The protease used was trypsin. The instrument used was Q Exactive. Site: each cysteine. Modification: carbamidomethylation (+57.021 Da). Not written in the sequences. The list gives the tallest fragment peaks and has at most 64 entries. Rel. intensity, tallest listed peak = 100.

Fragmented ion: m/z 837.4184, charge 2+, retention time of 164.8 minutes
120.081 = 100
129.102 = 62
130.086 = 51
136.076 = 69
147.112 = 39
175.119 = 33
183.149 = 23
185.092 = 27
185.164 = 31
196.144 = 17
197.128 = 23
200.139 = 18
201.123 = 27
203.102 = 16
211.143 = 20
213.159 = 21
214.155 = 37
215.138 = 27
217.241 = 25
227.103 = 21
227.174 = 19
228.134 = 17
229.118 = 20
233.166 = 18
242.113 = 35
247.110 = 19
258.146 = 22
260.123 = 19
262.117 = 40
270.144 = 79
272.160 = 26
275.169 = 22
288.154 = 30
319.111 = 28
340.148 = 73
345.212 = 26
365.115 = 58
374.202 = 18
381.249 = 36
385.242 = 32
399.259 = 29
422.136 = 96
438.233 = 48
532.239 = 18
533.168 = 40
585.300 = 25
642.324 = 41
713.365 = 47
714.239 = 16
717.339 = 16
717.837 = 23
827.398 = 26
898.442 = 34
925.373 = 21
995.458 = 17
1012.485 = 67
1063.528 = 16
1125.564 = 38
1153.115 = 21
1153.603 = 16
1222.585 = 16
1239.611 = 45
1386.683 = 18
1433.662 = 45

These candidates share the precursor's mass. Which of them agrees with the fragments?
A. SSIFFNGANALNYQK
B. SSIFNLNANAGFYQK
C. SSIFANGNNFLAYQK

The peptide is SSIFNLNANAGFYQK (B). Totals of matched b and y ions: 6 for A, 13 for B and 6 for C.

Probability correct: 0.99
Peak identities:
- Imm-F, 120.081
- y1-H2O, 129.102
- y1-NH3, 130.086
- Imm-Y, 136.076
- y1, 147.112
- int NL-CO, 200.139
- int SI, 201.123
- int NL, 228.134
- y2-NH3, 258.146
- int FN, 262.117
- b3-H2O, 270.144
- y2, 275.169
- b3, 288.154
- y3, 438.233
- b5-NH3, 532.239
- y4, 585.300
- y5, 642.324
- y6, 713.365
- y7, 827.398
- y8, 898.442
- y9-NH3, 995.458
- y9, 1012.485
- y10, 1125.564
- y11-NH3, 1222.585
- y11, 1239.611
- y12, 1386.683